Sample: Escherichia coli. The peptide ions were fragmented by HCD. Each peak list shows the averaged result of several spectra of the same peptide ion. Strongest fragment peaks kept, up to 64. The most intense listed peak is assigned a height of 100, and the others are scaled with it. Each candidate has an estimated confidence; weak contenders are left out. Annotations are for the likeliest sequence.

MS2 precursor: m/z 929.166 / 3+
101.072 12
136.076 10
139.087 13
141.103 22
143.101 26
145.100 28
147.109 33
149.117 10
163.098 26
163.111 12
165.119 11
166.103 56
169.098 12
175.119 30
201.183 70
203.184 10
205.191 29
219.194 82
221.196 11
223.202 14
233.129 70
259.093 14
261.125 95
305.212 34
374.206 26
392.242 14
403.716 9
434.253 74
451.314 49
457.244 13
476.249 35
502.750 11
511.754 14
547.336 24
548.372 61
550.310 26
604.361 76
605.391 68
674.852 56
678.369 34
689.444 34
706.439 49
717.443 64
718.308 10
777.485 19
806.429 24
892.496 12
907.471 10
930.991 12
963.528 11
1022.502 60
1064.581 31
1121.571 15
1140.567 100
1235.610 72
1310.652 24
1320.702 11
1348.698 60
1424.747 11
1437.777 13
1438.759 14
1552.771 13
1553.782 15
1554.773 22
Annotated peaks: 451.314: y1, 548.372: y2, 605.391: y3, 706.439: y4, 777.485: y5, 892.496: y6, 963.528: y7, 1064.581: y8, 1437.777: y11, 392.242: b1, 550.310: b3, 678.369: b4, 806.429: b5, 907.471: b6, 1022.502: b7, 1121.571: b8, 1235.610: b9, 1348.698: b10, 930.991: y15-H2O 2+, 1320.702: a10, 374.206: int LPY, 101.072: immonium Q, 136.076: immonium Y, 305.212: tag ion, 1438.759: y11 M+1
Ranked matches:
1) [iTRAQ8plex]-SSAQQTDVNLPYITADATGPK[iTRAQ8plex] | confident, 99%
Molecular formula: C107[13C]14H197N31[15N]2O41
Calculated mass: 2784.4755 Da
Share of listed intensity explained: 37%
Organism: Escherichia coli
Order not shown by the fragments: S2-A3, P11-I13